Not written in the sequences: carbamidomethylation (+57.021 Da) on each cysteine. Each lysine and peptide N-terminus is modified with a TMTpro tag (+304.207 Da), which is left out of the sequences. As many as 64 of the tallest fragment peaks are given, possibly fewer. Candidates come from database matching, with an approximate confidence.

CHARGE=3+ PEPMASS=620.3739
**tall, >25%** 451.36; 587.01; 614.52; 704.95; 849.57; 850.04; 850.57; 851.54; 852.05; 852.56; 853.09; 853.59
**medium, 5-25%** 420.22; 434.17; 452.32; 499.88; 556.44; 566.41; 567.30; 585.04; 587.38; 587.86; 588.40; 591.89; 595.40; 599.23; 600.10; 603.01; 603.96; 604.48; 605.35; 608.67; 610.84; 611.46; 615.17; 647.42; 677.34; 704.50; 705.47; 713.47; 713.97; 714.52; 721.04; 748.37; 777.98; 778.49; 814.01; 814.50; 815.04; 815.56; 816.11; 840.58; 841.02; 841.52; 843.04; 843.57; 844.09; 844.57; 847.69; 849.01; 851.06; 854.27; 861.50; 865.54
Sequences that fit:
1) ENEALKDK	90%
Modified residues: only the fixed ones
Chemical formula: C63[13C]21H142N14[15N]6O25
Error: +0.9 ppm
Backbone bonds with an ion: 6 of 7
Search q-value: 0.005
Observed mass: 1858.100 Da
Stretches of unproven order: N2-E3
Assignments:
704.95 b7²⁺
451.36 y1
614.52 precursor-H2O³⁺
591.89 y5²⁺
647.42 b6²⁺ or y6-H2O²⁺
499.88 y3²⁺
713.47 y7²⁺
566.41 y2
677.34 b3
556.44 y4²⁺
748.37 b4
452.32 y1 iso1
434.17 b1
861.50 b5

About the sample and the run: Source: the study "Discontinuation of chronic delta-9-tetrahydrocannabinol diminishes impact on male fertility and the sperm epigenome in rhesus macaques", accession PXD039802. Sample species: Macaca mulatta. Sample details: run type: fraction series; material: seminal fluid; mixed conditions: pre-THC, moderate THC, heavy THC and post-discontinuation samples plus pooled reference. Proteins were cut into peptides with trypsin. What were the spectra measured on? Orbitrap Fusion. Fragment tolerance: 0.5 m/z.